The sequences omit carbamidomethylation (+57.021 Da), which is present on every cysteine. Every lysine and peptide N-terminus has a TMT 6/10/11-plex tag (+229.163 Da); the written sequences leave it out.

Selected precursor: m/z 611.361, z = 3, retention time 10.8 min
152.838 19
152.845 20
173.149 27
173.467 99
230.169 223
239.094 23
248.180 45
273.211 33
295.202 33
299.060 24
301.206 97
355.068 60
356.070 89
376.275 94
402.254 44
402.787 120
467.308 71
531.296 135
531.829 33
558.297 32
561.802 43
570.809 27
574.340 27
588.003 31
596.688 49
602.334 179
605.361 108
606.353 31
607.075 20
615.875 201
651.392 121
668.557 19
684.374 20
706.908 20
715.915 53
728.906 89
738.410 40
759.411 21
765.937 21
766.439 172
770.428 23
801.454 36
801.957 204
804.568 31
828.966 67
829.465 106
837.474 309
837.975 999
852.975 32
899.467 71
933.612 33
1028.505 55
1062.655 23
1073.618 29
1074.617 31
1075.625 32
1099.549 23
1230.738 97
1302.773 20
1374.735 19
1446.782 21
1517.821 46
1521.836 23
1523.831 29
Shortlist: {"ATEAPAEEAKK": 0.99}
Elemental formula: C72[13C]12H141N16[15N]3O25
Share of listed intensity explained: 44%
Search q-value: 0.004
Taxon: Chaetomium thermophilum
Cleavage: one end was not made by the enzyme
Order taken from the database: P5-A6
Identified fragments:
mz,ion
230.169,whole tag
615.875,y7^2
602.334,b4
766.439,y10^2
531.296,b3
651.392,y8^2
402.787,y3^2
605.361,parent-H2O^3
301.206,b1
1230.738,y7
376.275,y1
728.906,b10^2
899.467,b7
467.308,y4^2
1028.505,b8
715.915,y9^2
402.254,b2
273.211,a1
933.612,y4
531.829,y5^2
804.568,y3
574.340,a4
770.428,b6
1062.655,y5
1099.549,b9
706.908,y9-H2O^2

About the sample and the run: The sample analysed here came from Thermochaetoides thermophila. Recorded for this sample: strain: CGMCC 3.17990; material: mycelium; medium: CCM medium; time: 3 days growth; temperature: 30, 50 and 55 °C mixed in one TMT set; fraction: 7. The digesting enzyme was trypsin. The instrument in this experiment was Q Exactive Plus; ions were fragmented by HCD.